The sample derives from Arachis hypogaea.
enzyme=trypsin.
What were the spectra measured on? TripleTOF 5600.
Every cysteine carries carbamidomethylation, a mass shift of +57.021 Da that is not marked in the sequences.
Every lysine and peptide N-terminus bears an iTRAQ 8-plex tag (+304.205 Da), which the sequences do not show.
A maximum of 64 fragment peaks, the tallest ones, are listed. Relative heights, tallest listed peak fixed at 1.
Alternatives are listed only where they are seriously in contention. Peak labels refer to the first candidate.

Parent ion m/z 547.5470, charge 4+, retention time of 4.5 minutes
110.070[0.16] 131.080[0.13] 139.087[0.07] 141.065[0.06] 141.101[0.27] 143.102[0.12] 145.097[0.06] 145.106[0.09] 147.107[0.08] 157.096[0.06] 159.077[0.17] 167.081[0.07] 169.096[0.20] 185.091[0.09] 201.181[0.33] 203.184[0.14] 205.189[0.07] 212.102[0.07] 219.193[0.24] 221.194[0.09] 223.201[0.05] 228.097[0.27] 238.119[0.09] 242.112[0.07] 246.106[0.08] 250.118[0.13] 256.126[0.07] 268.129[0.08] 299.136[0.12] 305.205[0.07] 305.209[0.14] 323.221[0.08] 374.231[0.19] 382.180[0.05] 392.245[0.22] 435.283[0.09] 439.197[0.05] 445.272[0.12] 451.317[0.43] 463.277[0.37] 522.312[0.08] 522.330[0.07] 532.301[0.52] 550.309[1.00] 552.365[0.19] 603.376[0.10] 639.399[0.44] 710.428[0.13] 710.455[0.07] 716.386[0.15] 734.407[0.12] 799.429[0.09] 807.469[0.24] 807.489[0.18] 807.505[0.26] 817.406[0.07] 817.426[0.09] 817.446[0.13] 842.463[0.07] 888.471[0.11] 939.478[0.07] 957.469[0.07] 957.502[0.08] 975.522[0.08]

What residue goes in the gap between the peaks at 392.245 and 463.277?
The gap comes to 71.032. The residue that fits is alanine (A), residue mass 71.037.

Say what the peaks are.
- y1+ +K, 451.317
- y2+ +T, 552.365
- y3+ +S, 639.399
- y4+ +A, 710.428
- y5+ +P, 807.489
- b1+ +S, 392.245
- b2+ +A, 463.277
- b3+ +S, 550.309
- b5+ +PS, 734.407
- b2-H2O+, 445.272
- b3-H2O+, 532.301
- b5-H2O+, 716.386
- b6-H2O+, 817.426
- b7-H2O+, 888.471
- a2+, 435.283
- a3+, 522.312
- int(AS-CO), 131.080
- int(AS-H2O), 141.065
- int(AP-CO), 141.101
- int(SP-CO), 157.096
- int(AS), 159.077
- int(SP-H2O), 167.081
- int(AP), 169.096
- int(SP), 185.091
- int(ASP-H2O), 238.119
- int(ASP), 256.126

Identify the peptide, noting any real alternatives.
* SASPSTASASASAPASTK (prob. 0.99)